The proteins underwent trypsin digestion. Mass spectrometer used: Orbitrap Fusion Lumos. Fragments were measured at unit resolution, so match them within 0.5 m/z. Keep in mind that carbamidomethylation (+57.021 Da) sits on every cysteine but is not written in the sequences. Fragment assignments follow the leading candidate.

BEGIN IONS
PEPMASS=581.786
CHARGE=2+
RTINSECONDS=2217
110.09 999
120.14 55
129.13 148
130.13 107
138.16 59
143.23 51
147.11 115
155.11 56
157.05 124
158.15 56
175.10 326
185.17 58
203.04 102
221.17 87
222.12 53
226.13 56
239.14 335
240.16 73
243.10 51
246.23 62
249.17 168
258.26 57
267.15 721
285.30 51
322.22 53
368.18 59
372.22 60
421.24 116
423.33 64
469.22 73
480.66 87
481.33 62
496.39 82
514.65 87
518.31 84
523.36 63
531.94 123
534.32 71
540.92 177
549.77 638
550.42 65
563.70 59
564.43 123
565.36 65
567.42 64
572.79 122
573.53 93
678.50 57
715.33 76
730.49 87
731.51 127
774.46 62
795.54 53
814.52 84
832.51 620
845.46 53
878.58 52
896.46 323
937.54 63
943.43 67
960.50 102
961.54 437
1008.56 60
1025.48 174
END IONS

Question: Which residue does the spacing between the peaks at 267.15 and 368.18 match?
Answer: The difference is 101.03, which corresponds to threonine (T), residue mass 101.05.

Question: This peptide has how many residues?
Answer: Residue count: 9.

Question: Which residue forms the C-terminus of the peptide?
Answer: Arginine (R).

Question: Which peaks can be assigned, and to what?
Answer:
y1 +R 175.10
y3 +FV 421.24
y4 +L 534.32
y6 +NM[+15.9949] 795.54
y7 +T 896.46
y8 +E 1025.48
b2 +HE 267.15
b3 +T 368.18
y1-H2O 157.05
y7-H2O 878.58
y8-NH3 1008.56
b2-H2O 249.17
a2 239.14
a8 960.50
precursor-H2O++ 572.79
precursor-NH3++ 573.53
imm(F) 120.14

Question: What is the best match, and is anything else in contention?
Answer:
  HETNM[+15.9949]LFVR: high